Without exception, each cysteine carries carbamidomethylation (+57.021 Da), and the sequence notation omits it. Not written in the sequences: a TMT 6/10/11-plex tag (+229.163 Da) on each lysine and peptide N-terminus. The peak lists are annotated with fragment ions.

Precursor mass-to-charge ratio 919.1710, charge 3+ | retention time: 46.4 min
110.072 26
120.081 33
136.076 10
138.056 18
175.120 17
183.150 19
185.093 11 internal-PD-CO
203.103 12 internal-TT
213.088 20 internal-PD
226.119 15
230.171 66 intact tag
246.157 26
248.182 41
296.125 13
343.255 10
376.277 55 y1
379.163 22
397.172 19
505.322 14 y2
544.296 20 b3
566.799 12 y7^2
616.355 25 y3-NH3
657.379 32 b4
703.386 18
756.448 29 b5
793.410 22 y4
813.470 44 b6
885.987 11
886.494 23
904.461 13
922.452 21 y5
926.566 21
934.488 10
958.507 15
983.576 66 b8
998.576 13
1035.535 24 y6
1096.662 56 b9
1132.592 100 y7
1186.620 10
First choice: AENIVGLGLPDTTIPIECQEK, probability 0.99
Modified residues: only the fixed ones
Chemical formula: C115[13C]8H205N27[15N]2O39S
Precursor mass error: +1.2 ppm
Backbone bonds with an ion: 12 of 20
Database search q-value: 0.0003
Taxon: Homo sapiens
Observed mass: 2754.491 Da
Order not shown by the fragments: A1-N3, L7-G8, P10-I14, C18-Q19

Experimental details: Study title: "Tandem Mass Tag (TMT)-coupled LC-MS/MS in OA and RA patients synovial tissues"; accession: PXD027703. Species sampled: Homo sapiens. Recorded for this sample: run type: fraction series; material: synovial tissue; mixed groups: rheumatoid arthritis pools and osteoarthritis pools; extract: high pH reversed-phase peptide fraction. Enzyme used for proteolysis: trypsin. How were the spectra acquired? On Q Exactive, using HCD.